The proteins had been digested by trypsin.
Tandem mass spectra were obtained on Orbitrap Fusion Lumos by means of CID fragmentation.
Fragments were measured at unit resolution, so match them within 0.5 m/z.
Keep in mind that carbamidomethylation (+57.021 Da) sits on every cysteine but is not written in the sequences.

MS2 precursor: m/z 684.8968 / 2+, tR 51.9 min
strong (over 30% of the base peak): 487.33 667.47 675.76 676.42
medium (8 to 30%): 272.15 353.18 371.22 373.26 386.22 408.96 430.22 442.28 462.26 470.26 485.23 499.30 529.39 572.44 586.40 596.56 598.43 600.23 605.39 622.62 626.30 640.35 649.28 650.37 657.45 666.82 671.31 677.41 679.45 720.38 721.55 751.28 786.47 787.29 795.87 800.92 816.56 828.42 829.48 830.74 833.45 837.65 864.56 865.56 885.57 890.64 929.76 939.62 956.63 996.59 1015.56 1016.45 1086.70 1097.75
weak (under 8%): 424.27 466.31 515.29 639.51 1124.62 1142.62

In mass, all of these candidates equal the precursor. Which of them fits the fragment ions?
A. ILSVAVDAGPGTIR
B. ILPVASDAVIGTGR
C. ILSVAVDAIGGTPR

C
b and y ions with a match: 6 for A, 1 for B and 13 for C.

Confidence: firm, 99%
Ion assignments:
- 272.15: y2
- 373.26: y3
- 430.22: y4
- 487.33: y5
- 671.31: y7
- 786.47: y8
- 885.57: y9
- 956.63: y10
- 1142.62: y12
- 939.62: b10
- 996.59: b11
- 1097.75: b12
- 1124.62: y12-H2O
- 466.31: b5-H2O
- 864.56: b9-H2O
- 675.76: precursor-H2O++
- 787.29: y8 iso1
- 865.56: b9-H2O iso1